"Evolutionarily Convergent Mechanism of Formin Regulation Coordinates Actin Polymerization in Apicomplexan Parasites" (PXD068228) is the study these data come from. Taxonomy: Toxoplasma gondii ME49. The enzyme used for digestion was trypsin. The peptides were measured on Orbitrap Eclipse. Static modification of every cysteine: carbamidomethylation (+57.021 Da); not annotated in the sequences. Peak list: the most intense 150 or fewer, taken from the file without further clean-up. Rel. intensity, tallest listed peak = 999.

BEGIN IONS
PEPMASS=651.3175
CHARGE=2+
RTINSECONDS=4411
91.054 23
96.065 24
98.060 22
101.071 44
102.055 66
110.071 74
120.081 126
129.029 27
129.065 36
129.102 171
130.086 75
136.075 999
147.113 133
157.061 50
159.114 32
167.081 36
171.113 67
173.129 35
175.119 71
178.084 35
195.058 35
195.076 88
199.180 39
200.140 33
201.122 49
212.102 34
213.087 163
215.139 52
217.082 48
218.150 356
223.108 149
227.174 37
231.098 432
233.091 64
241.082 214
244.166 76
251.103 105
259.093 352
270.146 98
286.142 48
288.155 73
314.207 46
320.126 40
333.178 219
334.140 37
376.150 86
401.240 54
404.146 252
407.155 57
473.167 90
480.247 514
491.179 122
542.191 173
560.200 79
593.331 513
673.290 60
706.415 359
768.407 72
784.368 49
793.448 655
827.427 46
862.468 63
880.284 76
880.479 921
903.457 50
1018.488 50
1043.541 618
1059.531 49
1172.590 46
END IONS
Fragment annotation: 102.055: a(1); 120.081: imm(F); 129.102: y(1)-H2O; 130.086: y(1)-NH3; 136.075: imm(Y); 147.113: y(1); 199.180: LL-CO internal; 200.140: y(2)-H2O; 201.122: y(2)-NH3; 218.150: y(2); 223.108: YS-CO internal; 227.174: LL internal; 231.098: a(2); 233.091: YS-H2O internal; 241.082: b(2)-H2O; 251.103: YS internal; 259.093: b(2); 270.146: SSL-H2O internal; 288.155: SSL internal; 314.207: SLL internal; 333.178: y(3); 334.140: FDA internal; 401.240: SSLL internal; 404.146: b(3)-H2O; 480.247: y(4); 491.179: b(4)-H2O; 593.331: y(5); 706.415: y(6); 793.448: y(7); 862.468: y(8)-H2O; 880.479: y(8); 1043.541: y(9); 1172.590: y(10)
Peptide matches:
1. EEYSSLLFDAK (firm)
PTMs: none | Formula: C59H88N12O21 | Monoisotopic mass: 1300.6187 Da | Explained intensity: 79% | Cleavages seen: 10 of 10 | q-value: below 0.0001 | Stretches of unproven order: none